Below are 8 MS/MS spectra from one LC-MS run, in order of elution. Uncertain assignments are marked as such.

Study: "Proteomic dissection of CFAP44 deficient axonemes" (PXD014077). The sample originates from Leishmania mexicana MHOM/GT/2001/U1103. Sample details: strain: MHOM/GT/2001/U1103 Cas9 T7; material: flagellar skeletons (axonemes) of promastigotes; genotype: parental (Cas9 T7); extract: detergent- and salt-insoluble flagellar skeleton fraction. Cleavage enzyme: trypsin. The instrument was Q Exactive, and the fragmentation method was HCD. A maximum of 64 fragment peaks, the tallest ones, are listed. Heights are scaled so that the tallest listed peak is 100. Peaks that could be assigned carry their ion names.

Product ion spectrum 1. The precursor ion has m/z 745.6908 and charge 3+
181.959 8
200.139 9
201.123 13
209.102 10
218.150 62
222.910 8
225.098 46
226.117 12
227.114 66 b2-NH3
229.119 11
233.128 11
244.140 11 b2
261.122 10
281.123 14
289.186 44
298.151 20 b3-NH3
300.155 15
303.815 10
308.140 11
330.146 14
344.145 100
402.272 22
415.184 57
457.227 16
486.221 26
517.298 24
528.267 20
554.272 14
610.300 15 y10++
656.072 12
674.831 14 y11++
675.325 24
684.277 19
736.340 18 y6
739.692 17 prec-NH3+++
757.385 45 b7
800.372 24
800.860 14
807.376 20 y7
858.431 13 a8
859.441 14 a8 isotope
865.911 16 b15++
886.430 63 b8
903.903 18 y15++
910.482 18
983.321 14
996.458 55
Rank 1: SRALAEEEERQQATMQNSR picked at isotope +1
Assignment confidence: very likely, 90%
Next best: none
Molecular formula: C87H148N32O35S | From protein: Uncharacterized protein (LMXM_29_2560, E9B126)

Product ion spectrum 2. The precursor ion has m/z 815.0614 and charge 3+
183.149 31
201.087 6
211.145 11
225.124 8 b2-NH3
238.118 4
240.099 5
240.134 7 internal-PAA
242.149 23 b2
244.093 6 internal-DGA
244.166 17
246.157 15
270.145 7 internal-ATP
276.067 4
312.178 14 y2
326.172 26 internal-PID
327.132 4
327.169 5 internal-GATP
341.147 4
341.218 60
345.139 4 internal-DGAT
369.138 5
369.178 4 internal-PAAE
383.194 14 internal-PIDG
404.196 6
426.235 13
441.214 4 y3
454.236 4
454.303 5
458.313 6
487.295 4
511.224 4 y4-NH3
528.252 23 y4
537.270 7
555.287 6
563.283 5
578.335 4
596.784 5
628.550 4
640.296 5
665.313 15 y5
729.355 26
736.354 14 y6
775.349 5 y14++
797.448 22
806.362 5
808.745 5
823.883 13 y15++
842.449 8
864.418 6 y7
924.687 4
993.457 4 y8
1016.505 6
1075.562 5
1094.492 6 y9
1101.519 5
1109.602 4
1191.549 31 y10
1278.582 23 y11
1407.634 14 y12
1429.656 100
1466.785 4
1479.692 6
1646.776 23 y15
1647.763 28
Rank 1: LQPIDGATPAAESPTEQAHSEHR picked at isotope +1
Assignment confidence: near certain, 99%
Next best: none
Molecular formula: C102H160N32O38 | From protein: Uncharacterized protein (LMXM_05_0730, E9AKH9)

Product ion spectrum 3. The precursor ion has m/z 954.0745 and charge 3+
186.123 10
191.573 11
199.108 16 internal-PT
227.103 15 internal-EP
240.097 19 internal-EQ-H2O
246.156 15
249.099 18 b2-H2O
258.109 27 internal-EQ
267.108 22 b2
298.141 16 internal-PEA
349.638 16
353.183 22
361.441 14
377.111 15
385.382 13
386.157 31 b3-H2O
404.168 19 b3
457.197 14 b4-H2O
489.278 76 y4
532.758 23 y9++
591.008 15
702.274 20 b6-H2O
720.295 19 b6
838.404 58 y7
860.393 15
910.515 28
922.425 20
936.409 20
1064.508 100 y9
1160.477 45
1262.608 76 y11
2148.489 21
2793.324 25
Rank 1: EHHAMNFGDEQGDEPTPEAYDARDK picked at isotope +1
Assignment confidence: very likely, 90%
Next best: none
Molecular formula: C119H171N35O46S | From protein: Calcium motive p-type ATPase (LMXM_34_2080, E9B686)

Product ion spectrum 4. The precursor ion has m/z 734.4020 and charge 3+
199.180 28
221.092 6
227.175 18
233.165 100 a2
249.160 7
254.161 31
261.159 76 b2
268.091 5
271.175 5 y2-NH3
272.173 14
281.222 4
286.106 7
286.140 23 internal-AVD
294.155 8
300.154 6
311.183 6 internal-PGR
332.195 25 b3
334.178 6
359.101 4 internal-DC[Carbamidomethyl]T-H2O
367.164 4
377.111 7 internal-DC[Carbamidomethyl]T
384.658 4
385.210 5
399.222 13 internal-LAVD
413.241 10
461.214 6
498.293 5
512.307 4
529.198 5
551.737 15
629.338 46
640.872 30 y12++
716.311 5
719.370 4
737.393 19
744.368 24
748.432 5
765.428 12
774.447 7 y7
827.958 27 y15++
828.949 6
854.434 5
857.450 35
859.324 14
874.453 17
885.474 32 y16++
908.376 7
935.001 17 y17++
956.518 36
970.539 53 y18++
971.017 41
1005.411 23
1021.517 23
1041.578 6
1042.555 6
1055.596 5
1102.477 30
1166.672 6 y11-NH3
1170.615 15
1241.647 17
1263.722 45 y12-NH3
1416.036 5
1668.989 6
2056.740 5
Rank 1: FLAVDC[Carbamidomethyl]TIPGRPVTANTVLR picked at isotope +1
Assignment confidence: very likely, 90%
Next best: none
Molecular formula: C97H162N28O28S | From protein: Uncharacterized protein (LMXM_06_0800, E9AKV8)

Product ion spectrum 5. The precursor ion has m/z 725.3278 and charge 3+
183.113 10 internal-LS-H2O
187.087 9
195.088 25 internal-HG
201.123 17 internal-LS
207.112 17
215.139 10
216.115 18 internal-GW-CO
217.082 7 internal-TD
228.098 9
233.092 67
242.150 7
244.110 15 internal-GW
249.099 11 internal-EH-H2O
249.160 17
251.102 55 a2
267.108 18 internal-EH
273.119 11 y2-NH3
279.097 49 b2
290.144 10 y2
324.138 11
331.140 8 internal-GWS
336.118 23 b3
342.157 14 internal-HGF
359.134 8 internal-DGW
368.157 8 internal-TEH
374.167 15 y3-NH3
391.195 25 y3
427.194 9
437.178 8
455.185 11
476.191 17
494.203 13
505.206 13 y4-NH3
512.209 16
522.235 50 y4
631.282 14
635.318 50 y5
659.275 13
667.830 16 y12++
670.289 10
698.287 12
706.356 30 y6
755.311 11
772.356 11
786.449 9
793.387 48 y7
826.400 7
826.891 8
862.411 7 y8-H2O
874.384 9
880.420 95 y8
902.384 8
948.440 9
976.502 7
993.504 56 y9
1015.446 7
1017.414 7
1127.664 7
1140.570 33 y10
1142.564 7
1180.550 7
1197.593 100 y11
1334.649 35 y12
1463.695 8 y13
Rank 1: YDGWSTEHGFLSSALMTDR picked at isotope +1
Assignment confidence: near certain, 99%
Next best: none
Molecular formula: C95H137N25O32S | From protein: Chaperonin HSP60, mitochondrial (LMXM_29_2820, E9B155)

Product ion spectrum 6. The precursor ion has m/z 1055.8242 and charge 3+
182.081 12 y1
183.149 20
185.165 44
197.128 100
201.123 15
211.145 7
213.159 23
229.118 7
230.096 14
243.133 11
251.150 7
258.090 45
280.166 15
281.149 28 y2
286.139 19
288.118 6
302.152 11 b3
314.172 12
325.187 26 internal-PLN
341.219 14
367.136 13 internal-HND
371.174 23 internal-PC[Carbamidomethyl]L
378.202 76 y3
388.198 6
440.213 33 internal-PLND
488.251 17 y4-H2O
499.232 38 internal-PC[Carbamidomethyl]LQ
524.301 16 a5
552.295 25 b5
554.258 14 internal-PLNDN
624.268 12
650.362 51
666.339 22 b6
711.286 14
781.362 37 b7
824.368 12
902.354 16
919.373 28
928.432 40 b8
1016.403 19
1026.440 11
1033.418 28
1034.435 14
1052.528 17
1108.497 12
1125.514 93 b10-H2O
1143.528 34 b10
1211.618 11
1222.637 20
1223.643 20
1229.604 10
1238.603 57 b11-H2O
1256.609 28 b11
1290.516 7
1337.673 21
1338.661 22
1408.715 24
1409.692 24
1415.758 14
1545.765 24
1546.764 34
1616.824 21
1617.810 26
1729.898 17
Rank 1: VAMLHNDFQSIPLNDNSYDNPC[Carbamidomethyl]LQPVY picked at isotope +1
Assignment confidence: likely, 80%
Next best: something else, long shot, 20%

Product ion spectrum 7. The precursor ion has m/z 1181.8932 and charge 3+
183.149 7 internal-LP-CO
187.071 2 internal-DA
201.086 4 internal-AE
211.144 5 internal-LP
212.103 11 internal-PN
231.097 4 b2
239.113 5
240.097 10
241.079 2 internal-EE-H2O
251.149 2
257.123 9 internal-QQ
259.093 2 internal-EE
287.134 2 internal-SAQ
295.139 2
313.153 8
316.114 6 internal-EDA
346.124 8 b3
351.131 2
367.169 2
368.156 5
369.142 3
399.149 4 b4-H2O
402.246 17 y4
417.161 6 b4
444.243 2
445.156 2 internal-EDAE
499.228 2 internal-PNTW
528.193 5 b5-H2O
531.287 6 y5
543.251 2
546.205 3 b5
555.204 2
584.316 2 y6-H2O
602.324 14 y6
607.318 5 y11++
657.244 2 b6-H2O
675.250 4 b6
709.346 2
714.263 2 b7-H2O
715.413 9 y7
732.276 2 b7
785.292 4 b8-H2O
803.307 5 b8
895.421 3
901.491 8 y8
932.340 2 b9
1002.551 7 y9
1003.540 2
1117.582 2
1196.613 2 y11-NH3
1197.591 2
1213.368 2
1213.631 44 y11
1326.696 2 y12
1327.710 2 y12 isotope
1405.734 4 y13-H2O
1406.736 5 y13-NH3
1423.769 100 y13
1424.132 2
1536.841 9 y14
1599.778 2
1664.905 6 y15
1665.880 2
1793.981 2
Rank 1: TEDAEEGAESSDTAASAQQQLPLPNTWIAEGGIR picked at isotope +1
Assignment confidence: very likely, 95%
Next best: none
Molecular formula: C148H232N42O59 | From protein: Adenylate kinase (LMXM_13_1350, E9APF9)

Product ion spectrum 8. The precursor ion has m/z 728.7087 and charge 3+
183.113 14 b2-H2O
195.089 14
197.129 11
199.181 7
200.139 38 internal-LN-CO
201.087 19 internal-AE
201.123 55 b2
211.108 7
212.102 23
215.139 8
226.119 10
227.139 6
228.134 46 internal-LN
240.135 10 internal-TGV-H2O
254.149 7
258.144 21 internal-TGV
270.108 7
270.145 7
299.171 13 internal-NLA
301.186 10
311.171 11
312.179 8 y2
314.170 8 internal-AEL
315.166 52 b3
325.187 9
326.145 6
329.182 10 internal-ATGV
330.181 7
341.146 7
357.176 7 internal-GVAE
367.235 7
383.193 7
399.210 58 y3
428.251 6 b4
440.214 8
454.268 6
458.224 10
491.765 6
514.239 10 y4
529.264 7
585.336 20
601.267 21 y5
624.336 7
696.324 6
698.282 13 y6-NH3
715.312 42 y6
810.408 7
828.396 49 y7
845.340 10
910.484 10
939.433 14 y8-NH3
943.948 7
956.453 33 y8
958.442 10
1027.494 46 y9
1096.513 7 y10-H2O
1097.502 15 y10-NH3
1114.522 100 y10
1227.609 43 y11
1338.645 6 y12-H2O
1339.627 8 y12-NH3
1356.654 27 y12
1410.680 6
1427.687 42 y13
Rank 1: SLNLATGVAELSAQLNSDSHR picked at isotope +1
Assignment confidence: near certain, 99%
Next best: none
Molecular formula: C90H151N29O34 | From protein: Sodium stibogluconate resistance protein (LmxM_30_0950_1, E8NHE8)